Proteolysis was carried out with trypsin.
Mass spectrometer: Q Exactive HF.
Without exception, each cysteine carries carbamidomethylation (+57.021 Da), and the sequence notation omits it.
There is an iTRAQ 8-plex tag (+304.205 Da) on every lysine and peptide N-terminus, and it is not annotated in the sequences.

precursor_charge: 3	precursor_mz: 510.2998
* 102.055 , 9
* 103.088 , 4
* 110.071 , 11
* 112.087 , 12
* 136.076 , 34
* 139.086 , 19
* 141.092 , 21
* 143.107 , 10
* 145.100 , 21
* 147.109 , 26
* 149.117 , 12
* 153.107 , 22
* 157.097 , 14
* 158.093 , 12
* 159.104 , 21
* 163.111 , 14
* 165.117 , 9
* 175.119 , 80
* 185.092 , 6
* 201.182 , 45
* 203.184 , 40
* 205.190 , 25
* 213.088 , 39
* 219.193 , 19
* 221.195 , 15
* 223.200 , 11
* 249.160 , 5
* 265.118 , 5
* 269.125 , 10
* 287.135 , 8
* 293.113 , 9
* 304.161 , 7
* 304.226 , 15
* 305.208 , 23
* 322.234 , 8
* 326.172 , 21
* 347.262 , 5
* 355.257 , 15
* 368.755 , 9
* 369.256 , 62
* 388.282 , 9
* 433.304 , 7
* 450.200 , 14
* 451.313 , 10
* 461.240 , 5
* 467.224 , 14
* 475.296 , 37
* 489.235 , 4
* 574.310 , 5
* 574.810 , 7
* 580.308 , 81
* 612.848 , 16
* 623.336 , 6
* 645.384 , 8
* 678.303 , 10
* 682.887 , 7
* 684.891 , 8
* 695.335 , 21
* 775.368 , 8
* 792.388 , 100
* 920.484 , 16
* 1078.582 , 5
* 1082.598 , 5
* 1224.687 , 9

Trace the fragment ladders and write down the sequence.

Precursor neutral mass is 1527.878 Da (m/z 510.2998, charge state 3+).

y fragments, read from the C-terminus, starting with one water and one proton (19.018):
y1 175.119: +156.101 = R
y2 304.161: +129.042 = E
y3 467.224: +163.063 = Y
y4 580.308: +113.084 = L/I
y5 695.335: +115.027 = D
y6 792.388: +97.053 = P
From the end of the y ladder to the whole peptide (MH+): 736.50 = K(+304.21) with the terminal +304.21

matched_peptide = KPDIYER; calculated_mass = 1527.887 Da. Note that the steps do not separate L from I.

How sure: 99%
Annotation: y6 (792.388), y4 (580.308), y1 (175.119), b1²⁺ (369.256), internal PD (213.088), b3²⁺ (475.296), imm(Y) (136.076), y5 (695.335), internal PDI (326.172), y3-NH3 (450.200), y3 (467.224), y1-NH3 (158.093), imm(R-NH3) (112.087), y5-NH3 (678.303), internal YE (293.113), imm(E) (102.055), y6-NH3 (775.368), y2-NH3 (287.135), y2 (304.161), internal PD-CO (185.092), internal YE-CO (265.118), internal PDIY (489.235)